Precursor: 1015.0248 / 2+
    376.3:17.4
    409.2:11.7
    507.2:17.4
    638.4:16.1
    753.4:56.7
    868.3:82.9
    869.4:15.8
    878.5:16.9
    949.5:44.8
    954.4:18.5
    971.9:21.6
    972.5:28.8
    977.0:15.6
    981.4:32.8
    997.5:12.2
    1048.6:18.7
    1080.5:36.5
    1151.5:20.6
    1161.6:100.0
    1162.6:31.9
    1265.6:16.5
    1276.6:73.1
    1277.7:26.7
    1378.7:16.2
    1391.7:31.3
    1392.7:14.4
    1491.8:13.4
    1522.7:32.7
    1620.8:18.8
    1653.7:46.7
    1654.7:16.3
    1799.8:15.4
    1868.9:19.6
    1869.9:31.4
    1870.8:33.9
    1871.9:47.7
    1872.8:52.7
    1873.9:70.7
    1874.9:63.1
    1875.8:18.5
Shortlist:
1. [TMTpro]-AMMDDLVANLLEAYR, 0.99
Precursor mass error: +0.3 ppm | Backbone bonds with an ion: 12 of 14 | Source protein: Peptidase, M13 family (PepO) (KY5_7856, A0A291QN07) | Residues: 353-367 | Neutral mass: 2028.035 Da | Residues the ladder does not order: A13-R15
Peak assignments: 376.3 b1, 409.2 y3, 507.2 b2, 638.4 b3, 753.4 b4, 868.3 b5, 869.4 b5 13C, 878.5 y7, 949.5 y8, 981.4 b6, 1048.6 y9, 1080.5 b7, 1151.5 b8, 1161.6 y10, 1162.6 y10 13C, 1265.6 b9, 1276.6 y11, 1277.7 y11 13C, 1378.7 b10, 1391.7 y12, 1392.7 y12 13C, 1491.8 b11, 1522.7 y13, 1620.8 b12, 1653.7 y14, 1654.7 y14 13C

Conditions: Material from Streptomyces formicae was analysed. The enzyme used for digestion was trypsin. Note that the data were acquired on Orbitrap Eclipse with CID fragmentation. Fragment masses are of low resolution, good to about 0.5 m/z.